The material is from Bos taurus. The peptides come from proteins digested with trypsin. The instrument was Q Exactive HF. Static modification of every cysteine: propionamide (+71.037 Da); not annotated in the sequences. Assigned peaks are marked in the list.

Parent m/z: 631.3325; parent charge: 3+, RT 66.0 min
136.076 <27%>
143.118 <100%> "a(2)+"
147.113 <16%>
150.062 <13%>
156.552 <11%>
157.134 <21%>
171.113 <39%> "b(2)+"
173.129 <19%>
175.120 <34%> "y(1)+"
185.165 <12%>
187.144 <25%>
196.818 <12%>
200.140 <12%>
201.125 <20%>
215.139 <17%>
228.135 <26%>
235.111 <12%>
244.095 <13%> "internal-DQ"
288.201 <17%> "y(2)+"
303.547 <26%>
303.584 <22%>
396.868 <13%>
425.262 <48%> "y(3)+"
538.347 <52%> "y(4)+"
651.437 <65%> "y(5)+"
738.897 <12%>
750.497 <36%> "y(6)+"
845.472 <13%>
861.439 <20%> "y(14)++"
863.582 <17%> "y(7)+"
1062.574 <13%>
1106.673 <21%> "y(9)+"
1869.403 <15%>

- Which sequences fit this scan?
  AVNDQEENELVILHLR, 99%

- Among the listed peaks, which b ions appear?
  b2.